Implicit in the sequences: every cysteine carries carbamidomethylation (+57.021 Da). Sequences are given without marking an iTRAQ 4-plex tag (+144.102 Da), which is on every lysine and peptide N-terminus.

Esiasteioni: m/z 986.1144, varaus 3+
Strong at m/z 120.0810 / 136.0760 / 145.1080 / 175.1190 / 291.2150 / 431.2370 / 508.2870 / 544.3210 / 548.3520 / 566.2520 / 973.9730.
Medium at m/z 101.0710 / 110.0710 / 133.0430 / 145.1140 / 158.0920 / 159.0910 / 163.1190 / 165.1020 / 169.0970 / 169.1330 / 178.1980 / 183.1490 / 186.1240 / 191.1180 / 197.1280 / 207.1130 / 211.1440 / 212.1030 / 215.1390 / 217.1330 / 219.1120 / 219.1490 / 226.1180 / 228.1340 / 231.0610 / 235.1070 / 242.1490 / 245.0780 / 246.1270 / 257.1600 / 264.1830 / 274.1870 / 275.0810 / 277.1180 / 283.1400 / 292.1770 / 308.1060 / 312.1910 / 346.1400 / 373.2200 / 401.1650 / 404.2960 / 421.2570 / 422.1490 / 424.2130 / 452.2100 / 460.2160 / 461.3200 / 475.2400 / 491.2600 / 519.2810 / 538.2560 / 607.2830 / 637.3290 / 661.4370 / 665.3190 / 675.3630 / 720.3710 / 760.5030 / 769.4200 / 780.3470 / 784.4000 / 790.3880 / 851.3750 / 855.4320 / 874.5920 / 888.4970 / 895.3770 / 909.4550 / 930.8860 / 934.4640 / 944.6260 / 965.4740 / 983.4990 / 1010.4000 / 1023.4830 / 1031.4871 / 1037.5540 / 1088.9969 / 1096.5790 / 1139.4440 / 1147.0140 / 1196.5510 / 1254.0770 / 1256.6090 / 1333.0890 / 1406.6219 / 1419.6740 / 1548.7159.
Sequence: FCNVDDDELREYCIQAFESFVR 99%
Calculated monoisotopic mass: 2955.3289 Da
Share of listed intensity explained: 54%
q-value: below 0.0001
Source protein: Cullin-associated NEDD8-dissociated protein 1 (Cand1, Q6ZQ38)
Location: 263-284
Taxon: Mus musculus
Residues whose order the peaks leave open: L9-R10
Explained peaks: immonium Q = 101.0710 | immonium F = 120.0810 | immonium C(cam) = 133.0430 | immonium Y = 136.0760 | cleaved tag = 145.1080 | y1-NH3 = 158.0920 | y1 = 175.1190 | int AF-CO = 191.1180 | int SF-CO = 207.1130 | int AF = 219.1120 | int DD = 231.0610 | int SF = 235.1070 | int IQ = 242.1490 | int DE = 245.0780 | y2-NH3 = 257.1600 | a1 = 264.1830 | y2 = 274.1870 | int CN = 275.0810 | int FE = 277.1180 | b1 = 292.1770 | y3 = 421.2570 | a2 = 424.2130 | b2 = 452.2100 | y4-NH3 = 491.2600 | y4 = 508.2870 | a3 = 538.2560 | b3 = 566.2520 | y5 = 637.3290 | b4 = 665.3190 | b5 = 780.3470 | y6 = 784.4000 | y7 = 855.4320 | b6 = 895.3770 | y14++ = 909.4550 | b13++ = 930.8860 | y8-H2O = 965.4740 | y15++ = 973.9730 | y8 = 983.4990 | b7 = 1010.4000 | y16++ = 1031.4871 | y17++ = 1088.9969 | y9 = 1096.5790 | b8 = 1139.4440 | y10 = 1256.6090 | y21++ = 1333.0890 | y11 = 1419.6740 | y12 = 1548.7159

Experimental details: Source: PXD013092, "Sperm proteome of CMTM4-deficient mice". The sample material stems from Mus musculus. The proteins had been digested by trypsin. Acquired on Q Exactive.